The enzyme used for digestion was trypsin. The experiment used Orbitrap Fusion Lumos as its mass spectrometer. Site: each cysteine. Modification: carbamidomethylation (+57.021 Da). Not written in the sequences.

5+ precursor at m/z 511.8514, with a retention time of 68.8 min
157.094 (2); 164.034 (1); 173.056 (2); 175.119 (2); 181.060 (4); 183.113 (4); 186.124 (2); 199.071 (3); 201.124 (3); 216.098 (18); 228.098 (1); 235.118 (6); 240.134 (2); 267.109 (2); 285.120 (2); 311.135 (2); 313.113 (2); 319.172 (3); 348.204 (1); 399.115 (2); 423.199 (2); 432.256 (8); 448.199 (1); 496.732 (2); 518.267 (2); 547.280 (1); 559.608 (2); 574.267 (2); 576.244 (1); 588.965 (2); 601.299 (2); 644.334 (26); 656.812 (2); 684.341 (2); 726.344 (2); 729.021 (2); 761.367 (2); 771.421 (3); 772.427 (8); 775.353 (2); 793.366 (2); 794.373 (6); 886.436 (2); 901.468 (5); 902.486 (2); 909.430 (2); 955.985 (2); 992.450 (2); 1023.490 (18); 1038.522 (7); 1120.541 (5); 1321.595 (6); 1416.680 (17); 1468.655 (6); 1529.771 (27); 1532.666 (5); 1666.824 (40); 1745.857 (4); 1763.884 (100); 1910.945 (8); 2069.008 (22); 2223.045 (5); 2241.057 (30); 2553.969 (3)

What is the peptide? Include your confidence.
1) SQVGDGTFPHLSQYHEKPDISGR - 99%

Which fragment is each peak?
1763.884 [y15], 1666.824 [y14], 2241.057 [y20], 1529.771 [y13], 644.334 [y6], 2069.008 [y18], 216.098 [b2], 1416.680 [y12], 1910.945 [y16], 772.427 [y7], 432.256 [y4], 1038.522 [y9], 235.118 [int. PH], 794.373 [b22^3+], 901.468 [y8], 2223.045 [y20-H2O], 183.113 [int. LS-H2O], 1745.857 [y15-H2O], 201.124 [int. LS], 319.172 [y3], 199.071 [b2-NH3], 601.299 [y10^2+], 175.119 [y1], 955.985 [y16^2+], 173.056 [int. GD], 656.812 [y11-NH3^2+], 267.109 [int. HE], 348.204 [int. PHL], 547.280 [y5]

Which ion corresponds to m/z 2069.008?
That peak, m/z 2069.008, is y18: the last 18 residues (GTFPHLSQYHEKPDISGR), charge 1+.

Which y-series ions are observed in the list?
y1, y3, y4, y5, y6, y7, y8, y9, y10, y12, y13, y14, y15, y16, y18 and y20.

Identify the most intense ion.
At m/z 1763.884: y15, corresponding to the last 15 residues (PHLSQYHEKPDISGR), charge 1+.

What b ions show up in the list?
b2 and b22.